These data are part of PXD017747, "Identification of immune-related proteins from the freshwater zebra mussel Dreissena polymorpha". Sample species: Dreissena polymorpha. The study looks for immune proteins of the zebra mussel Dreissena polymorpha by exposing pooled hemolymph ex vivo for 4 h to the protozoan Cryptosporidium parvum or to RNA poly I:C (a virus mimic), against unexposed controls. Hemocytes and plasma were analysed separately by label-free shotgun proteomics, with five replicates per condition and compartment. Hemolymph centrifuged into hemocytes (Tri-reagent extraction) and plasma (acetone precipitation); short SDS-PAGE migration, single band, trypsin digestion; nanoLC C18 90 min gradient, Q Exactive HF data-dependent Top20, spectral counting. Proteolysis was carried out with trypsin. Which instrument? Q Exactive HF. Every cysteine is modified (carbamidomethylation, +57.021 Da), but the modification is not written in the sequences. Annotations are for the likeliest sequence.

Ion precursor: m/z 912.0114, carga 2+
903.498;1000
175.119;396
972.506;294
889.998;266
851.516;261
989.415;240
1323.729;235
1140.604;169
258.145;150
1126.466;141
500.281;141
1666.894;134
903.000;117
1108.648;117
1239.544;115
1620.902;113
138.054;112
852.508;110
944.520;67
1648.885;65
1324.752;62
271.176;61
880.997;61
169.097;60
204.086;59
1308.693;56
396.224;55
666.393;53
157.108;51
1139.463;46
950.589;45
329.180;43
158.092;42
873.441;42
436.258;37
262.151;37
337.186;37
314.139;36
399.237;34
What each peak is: {"157.11": "y1-H2O", "158.09": "y1-NH3", "169.10": "int(PA)", "175.12": "y1", "258.15": "int(GTV)", "271.18": "y2-NH3", "337.19": "int(PAPA)", "396.22": "int(PAVQ)", "399.24": "y3-NH3", "436.26": "int(PAPAV)", "500.28": "b4", "666.39": "y6-NH3", "851.52": "y8", "873.44": "b8", "903.00": "precursor-H2O 2+", "903.50": "precursor-NH3 2+", "944.52": "a9", "950.59": "y9", "972.51": "b9", "1108.65": "y11", "1140.60": "b11", "1308.69": "b13", "1323.73": "y13", "1620.90": "a16", "1648.89": "b16", "1666.89": "y16"}
ID: RTIENTGTVPAPAVQIR [99%]
Error: +1.2 ppm; Intensity explained: 74%; Cleavages seen: 8 of 16; Source protein: Uncharacterized protein (DPMN_108189, A0A9D4QKP6); Protein positions: 84-100; Measured neutral mass: 1822.008 Da; Stretches of unproven order: T2-E4, N5-T6, G7-T8, P10-A11, P12-A13, V14-I16